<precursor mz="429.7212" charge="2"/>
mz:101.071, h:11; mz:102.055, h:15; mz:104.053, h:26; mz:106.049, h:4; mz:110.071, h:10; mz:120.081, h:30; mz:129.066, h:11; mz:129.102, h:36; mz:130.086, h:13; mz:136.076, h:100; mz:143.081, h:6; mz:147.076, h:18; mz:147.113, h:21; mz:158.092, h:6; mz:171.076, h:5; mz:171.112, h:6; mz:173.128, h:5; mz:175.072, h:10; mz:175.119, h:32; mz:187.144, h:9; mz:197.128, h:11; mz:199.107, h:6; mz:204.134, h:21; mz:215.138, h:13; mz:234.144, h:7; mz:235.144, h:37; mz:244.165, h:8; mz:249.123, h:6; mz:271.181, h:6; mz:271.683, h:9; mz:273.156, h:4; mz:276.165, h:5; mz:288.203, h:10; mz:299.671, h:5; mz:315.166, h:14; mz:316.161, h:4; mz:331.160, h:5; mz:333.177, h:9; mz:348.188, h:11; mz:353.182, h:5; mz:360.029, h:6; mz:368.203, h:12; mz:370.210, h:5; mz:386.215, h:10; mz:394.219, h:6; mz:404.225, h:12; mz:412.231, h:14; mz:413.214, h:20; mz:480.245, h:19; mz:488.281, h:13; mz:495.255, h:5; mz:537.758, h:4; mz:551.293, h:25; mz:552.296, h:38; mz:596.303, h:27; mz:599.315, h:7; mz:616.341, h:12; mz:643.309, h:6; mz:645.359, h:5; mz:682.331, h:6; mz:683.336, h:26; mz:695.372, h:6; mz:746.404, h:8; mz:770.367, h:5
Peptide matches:
#1 YVTFNSK (confidence 0.99)
PTMs: none
Formula: C40H59N9O12
Calculated mass: 857.4283 Da
Mass error: -0.5 ppm
Bond coverage: 6 of 6
Measured neutral mass: 857.428 Da
Order not shown by the fragments: none
Explained peaks: imm(F) at 120.081, y1-H2O at 129.102, y1-NH3 at 130.086, imm(Y) at 136.076, y1 at 147.113, y2 at 234.144, a2 at 235.144, y3-NH3 at 331.160, y3 at 348.188, y4 at 495.255, y5 at 596.303, y6 at 695.372

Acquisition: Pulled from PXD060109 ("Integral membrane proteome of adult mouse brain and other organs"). Sample origin: Mus musculus. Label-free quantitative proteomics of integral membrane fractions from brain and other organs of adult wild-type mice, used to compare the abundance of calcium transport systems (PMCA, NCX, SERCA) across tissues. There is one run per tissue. Conditions of this sample: genotype: wild type; material: intestine; extract: integral membrane fraction (carbonate-extracted); time: adult. Protease used: trypsin.